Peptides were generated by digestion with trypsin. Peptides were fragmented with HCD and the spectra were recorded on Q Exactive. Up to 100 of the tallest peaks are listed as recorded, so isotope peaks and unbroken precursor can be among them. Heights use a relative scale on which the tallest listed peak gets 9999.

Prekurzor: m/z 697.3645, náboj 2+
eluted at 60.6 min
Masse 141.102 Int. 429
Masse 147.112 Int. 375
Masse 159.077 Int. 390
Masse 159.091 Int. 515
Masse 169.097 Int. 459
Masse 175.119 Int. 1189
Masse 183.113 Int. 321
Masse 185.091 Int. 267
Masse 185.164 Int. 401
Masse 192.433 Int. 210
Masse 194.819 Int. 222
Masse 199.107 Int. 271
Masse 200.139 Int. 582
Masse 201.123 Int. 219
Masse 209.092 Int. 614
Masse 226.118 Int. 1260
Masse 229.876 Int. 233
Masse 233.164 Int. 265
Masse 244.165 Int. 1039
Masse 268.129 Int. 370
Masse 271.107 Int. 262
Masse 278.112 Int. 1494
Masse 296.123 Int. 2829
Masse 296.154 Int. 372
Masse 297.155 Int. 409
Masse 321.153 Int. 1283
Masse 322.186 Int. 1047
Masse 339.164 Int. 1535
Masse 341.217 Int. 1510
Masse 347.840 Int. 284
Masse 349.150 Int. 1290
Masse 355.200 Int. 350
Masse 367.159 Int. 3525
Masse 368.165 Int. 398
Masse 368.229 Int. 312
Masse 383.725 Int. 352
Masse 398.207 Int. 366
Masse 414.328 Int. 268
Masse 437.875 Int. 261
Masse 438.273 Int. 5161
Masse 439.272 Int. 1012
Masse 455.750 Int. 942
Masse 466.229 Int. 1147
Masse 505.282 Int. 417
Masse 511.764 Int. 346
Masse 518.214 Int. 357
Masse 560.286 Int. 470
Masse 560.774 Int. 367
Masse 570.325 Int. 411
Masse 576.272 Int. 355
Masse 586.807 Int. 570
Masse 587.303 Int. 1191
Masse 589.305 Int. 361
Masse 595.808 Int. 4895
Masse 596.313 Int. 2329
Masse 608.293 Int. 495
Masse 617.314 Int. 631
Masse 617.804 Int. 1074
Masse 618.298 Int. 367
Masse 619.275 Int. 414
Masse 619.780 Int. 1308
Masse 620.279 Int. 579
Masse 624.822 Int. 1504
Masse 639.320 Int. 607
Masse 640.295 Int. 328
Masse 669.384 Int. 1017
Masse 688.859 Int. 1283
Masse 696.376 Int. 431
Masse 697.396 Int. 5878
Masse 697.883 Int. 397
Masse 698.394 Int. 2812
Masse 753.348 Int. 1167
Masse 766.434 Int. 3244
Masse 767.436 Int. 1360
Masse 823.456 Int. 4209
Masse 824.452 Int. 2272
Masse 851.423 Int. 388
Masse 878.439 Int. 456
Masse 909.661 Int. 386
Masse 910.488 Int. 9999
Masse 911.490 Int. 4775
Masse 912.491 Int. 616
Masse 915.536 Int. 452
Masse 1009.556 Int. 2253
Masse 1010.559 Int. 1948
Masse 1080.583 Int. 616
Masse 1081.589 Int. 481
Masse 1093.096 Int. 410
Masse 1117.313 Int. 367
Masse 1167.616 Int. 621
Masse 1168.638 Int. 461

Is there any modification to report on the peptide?
Negative.

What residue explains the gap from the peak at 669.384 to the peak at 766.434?
Observed difference: 97.050. Matching residue: proline (P). Residue mass: 97.053.

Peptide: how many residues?
13 residues long.

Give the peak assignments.
175.119 y1; 322.186 y2; 669.384 y5; 766.434 y6; 383.725 y6^2; 823.456 y7; 910.488 y8; 455.750 y8^2; 1009.556 y9; 505.282 y9^2; 1080.583 y10; 1167.616 y11; 209.092 b2-18; 296.123 b3-18; 367.159 b4-18; 466.229 b5-18; 199.107 a2; 159.077 internal SA; 185.091 internal PS; 339.164 internal SGPP; 355.200 internal PSAV; 368.165 b4-18 iso1; 767.436 y6 iso1; 824.452 y7 iso1; 911.490 y8 iso1; 912.491 y8 iso2; 1010.559 y9 iso1; 1081.589 y10 iso1

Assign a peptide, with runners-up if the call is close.
EPSAVSGPPHLFR, 99%

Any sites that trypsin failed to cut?
Missed sites: 0.

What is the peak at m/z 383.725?
m/z 383.725 is y6^2: the last 6 residues (PPHLFR), charge 2+.

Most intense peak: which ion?
m/z 910.488 is assigned as y8, that is, the last 8 residues (SGPPHLFR), charge 1+.